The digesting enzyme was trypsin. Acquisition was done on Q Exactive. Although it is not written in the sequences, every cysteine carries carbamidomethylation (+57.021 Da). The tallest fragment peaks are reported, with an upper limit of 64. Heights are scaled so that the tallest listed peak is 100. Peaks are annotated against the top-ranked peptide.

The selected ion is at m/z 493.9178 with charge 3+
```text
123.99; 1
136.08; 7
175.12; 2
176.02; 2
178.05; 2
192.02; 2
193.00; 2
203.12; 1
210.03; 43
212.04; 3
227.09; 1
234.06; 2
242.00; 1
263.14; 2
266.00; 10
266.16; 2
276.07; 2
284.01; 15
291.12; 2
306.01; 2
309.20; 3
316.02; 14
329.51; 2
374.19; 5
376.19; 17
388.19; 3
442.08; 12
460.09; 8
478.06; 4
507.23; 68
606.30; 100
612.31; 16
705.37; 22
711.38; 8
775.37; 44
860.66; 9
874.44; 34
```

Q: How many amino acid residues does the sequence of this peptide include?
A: Its length is 13 residues.

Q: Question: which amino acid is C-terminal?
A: Arginine, R.

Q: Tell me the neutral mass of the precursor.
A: Neutral mass: 1478.732 Da; formula: (m/z − 1.00728) × 3.

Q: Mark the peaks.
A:
- 136.08: imm Y
- 175.12: y1
- 263.14: int. YV
- 266.16: b2
- 376.19: y3
- 388.19: b7 2+
- 507.23: y4
- 606.30: y5
- 612.31: b6
- 705.37: y6
- 775.37: b7
- 874.44: b8

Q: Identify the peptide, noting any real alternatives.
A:
1. KHSSTAYVVMSNR (99%)